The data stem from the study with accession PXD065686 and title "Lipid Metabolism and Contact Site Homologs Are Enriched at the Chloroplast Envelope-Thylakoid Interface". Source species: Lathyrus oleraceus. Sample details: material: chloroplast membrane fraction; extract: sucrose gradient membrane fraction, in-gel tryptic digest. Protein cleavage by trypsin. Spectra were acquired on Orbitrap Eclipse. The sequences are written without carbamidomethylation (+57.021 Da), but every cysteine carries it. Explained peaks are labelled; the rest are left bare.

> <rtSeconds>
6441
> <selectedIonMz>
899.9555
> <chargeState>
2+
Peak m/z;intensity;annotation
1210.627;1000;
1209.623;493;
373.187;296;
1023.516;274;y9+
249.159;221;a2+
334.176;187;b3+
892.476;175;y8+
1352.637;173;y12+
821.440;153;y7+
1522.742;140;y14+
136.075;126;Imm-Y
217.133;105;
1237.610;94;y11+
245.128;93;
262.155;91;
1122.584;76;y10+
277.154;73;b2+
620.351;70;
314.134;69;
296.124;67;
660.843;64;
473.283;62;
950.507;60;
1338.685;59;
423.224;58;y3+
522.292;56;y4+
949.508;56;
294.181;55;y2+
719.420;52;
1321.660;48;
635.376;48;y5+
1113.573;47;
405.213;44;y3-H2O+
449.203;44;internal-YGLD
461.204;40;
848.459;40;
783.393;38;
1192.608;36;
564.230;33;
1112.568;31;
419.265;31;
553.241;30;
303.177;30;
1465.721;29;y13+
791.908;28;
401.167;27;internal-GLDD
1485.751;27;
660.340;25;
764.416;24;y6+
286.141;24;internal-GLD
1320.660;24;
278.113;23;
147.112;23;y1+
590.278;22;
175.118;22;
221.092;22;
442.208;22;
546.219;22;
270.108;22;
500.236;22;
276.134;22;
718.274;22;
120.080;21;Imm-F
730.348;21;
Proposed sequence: IYGLDDVMAGELVEFK (prob. 90%)
Calculated mass: 1797.8859 Da; Precursor error: +5.9 ppm; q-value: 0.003; Observed mass: 1797.896 Da; Stretches of unproven order: I1-Y2